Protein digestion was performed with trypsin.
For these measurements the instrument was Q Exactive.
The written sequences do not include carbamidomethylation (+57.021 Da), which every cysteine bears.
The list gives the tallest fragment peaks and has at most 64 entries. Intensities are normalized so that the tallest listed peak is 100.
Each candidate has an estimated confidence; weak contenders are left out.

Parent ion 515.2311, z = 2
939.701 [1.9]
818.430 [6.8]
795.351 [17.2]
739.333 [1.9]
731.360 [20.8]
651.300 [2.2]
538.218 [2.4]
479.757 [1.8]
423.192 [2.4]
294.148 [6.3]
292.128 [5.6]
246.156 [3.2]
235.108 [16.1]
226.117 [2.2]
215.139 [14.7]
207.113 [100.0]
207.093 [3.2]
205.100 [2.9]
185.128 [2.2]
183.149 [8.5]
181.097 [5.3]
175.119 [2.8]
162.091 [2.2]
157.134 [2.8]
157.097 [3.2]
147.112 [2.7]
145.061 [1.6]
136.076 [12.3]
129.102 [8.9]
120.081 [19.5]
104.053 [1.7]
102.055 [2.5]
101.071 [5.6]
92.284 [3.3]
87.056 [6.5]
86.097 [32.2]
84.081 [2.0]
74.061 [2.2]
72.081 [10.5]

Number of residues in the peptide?
9 residues in total.

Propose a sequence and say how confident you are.
SFGSLDEM(ox)K
Posterior probability: 0.99
Other candidates: none in contention

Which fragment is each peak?
a2	207.113
L/I immonium	86.097
y7-64	731.360
F immonium	120.081
y7	795.351
b2	235.108
y1-18	129.102
y2	294.148
b3	292.128
y1	147.112
E immonium	102.055
y3	423.192
y4	538.218
y5	651.300
K-17 immonium	84.081
M immonium	104.053
internal-GS	145.061

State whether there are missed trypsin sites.
Zero.

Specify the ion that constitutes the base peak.
The peak at m/z 207.113 comes from a2, that is, the first 2 residues (SF), charge 1+, minus CO.

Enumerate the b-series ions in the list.
b2 and b3.

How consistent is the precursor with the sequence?
The error is -0.8 ppm, given a calculated m/z of 515.2315.